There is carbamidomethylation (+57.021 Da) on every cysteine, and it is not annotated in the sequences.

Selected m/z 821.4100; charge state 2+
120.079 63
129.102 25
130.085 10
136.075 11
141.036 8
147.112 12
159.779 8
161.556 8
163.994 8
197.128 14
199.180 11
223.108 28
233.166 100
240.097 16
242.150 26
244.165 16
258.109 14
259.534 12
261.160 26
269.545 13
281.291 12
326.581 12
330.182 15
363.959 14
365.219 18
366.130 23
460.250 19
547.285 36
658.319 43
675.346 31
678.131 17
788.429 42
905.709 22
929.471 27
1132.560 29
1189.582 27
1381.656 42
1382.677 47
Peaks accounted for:
120.08 → imm F
129.10 → y(1)-H2O
130.09 → y(1)-NH3
136.08 → imm Y
147.11 → y(1)
233.17 → a(2)
242.15 → int(IQ)
261.16 → b(2)
330.18 → b(3)-H2O
366.13 → int(SYD)
460.25 → y(5)
547.29 → y(6)
658.32 → y(7)-NH3
675.35 → y(7)
788.43 → y(8)
1381.66 → y(13)
Proposed peptide: FISYDEVIQSGANAK
How sure: fairly high, 90%
Molecular formula: C73H112N18O25
Mass error: +0.5 ppm
Matched intensity: 58%
Source protein: Long-chain fatty acid-CoA ligase (FAA4, A0A1D8PU56)
Position in protein: 235-249
Observed mass: 1640.805 Da

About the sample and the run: Sample organism: Candida albicans. Conditions of this sample: strain: T0; genotype: wild type; material: cells; medium: YPD; time: exponential phase (OD 1.0-1.5). Proteolytic enzyme: trypsin. Instrument for these spectra: Q Exactive.